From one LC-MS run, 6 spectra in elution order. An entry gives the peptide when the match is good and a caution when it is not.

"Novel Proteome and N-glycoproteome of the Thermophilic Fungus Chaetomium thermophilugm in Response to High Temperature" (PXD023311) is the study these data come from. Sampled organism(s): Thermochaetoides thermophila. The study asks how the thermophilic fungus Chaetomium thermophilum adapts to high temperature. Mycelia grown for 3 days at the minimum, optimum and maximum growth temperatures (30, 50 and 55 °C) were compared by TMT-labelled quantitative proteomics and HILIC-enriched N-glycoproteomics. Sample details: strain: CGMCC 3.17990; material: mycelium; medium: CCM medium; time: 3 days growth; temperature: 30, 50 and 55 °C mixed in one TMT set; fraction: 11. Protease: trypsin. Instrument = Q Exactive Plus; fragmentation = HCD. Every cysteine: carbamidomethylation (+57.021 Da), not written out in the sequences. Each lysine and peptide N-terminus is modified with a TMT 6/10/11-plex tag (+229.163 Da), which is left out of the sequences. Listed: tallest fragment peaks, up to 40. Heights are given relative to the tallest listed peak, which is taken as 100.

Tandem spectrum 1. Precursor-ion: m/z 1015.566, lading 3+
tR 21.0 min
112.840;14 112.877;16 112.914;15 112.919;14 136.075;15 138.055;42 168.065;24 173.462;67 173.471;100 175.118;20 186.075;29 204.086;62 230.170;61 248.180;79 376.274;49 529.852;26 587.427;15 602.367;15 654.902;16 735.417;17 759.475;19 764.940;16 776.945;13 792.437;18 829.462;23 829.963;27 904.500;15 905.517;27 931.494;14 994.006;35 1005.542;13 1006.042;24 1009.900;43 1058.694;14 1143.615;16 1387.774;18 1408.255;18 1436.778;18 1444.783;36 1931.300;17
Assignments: y(1) +K 376.274, y(3) +PE 602.367, y(5) +VK 1058.694, y(5) 2+ 529.852, y(7) 2+ +LD[Cation:Na] 654.902, y(9) 2+ +GY 764.940, y(10) 2+ +E 829.462, y(16) 2+ 1143.615, b(1) +K 587.427, b(3) +GD 759.475, b(9) 1387.774, b(14) 2+ 994.006, precursor-NH3 3+ 1009.900, imm. Y 136.075, cleaved tag 230.170, y(10) 2+ 13C 829.963
Interpretation: KGDVVVSEDEGYLDVKPEK with a sodium ion in place of a proton (+21.982 Da) (unlocalised) - 40%; alternatively something else - 60%

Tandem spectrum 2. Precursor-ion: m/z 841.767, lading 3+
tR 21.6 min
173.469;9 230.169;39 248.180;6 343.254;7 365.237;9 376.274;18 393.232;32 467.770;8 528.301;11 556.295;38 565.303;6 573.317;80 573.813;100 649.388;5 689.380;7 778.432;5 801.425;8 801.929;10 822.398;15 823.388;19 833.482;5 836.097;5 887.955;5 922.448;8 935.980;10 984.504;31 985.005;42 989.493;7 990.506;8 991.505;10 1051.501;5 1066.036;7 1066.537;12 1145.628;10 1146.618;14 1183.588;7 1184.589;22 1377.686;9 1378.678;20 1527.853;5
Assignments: y(1) +K 376.274, y(3) +CI 649.388, y(4) +E 778.432, y(5) 2+ +R 467.770, y(7) +PN 1145.628, y(7) 2+ 573.317, y(11) 2+ 801.425, y(14) 2+ +PGN[Deamidated] 935.980, y(15) 2+ +P 984.504, y(16) 2+ +Y 1066.036, b(1) +Y 393.232, b(2) +Y 556.295, b(6) 922.448, b(7) +E 1051.501, b(10) +LVD 1378.678, a(1) 365.237, a(2) 528.301, precursor-NH3 3+ 836.097, cleaved tag 230.169, y(7) 2+ 13C 573.813, y(11) 2+ 13C 801.929, y(15) 2+ 13C 985.005, y(16) 2+ 13C 1066.537
Interpretation: YYPPGN[Deamidated]ELVDPNRECIK - 95%
Molecular formula: C107[13C]8H177N25[15N]2O34S
Cleavages seen: 10 of 16

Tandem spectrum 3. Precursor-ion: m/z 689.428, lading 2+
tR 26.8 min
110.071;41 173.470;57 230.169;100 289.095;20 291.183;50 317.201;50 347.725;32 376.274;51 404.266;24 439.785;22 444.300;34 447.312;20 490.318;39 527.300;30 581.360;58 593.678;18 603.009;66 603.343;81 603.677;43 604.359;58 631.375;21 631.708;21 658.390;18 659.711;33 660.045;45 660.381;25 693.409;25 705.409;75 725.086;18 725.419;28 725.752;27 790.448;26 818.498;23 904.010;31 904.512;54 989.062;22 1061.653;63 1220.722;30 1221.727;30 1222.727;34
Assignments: y(1) +K 376.274, y(2) +A 447.312, y(8) 1061.653, b(1) +S 317.201, cleaved tag 230.169
Interpretation: SPGFSLLAK - 45%; alternatively something else - 55%

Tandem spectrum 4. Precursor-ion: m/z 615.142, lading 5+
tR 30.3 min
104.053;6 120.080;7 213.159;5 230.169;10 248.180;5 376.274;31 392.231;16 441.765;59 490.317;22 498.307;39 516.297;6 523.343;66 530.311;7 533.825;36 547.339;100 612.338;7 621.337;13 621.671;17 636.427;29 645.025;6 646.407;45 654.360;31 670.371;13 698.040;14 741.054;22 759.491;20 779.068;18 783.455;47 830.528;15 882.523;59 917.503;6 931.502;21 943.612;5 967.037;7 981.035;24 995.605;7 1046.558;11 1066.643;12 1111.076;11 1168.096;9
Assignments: y(1) +K 376.274, y(2) +F 523.343, y(3) +L 636.427, b(11) 2+ 931.502, b(11) 3+ 621.337, b(12) 2+ +V 981.035, b(12) 3+ 654.360, b(13) 2+ +M 1046.558, b(13) 3+ 698.040, b(14) 2+ +E 1111.076, b(14) 3+ 741.054, b(15) 2+ +N 1168.096, b(15) 3+ 779.068, imm. M 104.053, imm. F 120.080, cleaved tag 230.169, b(11) 3+ 13C 621.671
Interpretation: KFEFQRPYGSYVMENVLFK with an M+2 precursor - 90%
Molecular formula: C137[13C]12H224N29[15N]3O35S
Cleavages seen: 8 of 18
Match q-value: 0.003

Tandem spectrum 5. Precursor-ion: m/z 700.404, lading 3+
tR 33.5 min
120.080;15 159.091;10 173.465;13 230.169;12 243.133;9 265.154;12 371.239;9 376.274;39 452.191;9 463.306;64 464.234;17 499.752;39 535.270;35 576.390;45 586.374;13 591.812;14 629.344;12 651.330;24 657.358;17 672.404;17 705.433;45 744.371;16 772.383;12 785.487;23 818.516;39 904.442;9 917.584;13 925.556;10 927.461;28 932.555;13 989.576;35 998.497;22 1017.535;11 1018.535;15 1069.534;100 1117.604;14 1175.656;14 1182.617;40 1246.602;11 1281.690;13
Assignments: y(1) +K 376.274, y(2) +S 463.306, y(3) +L 576.390, y(4) +E 705.433, y(5) +L 818.516, y(6) +V 917.584, b(6) 927.461, b(7) +A 998.497, b(8) +A 1069.534, b(9) +L 1182.617, b(10) +V 1281.690, internal LE 243.133, cleaved tag 230.169
Interpretation: PLNEEDAALVLELSK - 99%
Molecular formula: C88[13C]8H161N19[15N]2O30
Cleavages seen: 9 of 14
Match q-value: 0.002

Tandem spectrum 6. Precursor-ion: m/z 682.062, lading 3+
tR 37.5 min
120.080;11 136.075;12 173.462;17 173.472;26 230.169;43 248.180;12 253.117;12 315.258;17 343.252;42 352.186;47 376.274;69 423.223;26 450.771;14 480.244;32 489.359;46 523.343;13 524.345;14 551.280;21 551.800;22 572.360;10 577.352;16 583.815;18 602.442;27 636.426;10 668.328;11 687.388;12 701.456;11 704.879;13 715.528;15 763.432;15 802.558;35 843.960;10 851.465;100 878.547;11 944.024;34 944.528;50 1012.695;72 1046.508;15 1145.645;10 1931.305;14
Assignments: y(1) +K 376.274, y(2) +F 523.343, y(3) +L 636.426, y(5) +IE 878.547, y(7) 2+ +SD[Cation:Na] 551.800, y(12) 2+ 851.465, b(1) +L 343.252, a(1) 315.258, imm. F 120.080, cleaved tag 230.169
Interpretation: LPFLLESDIELFK with a sodium ion in place of a proton (+21.982 Da); the site is not settled - 90%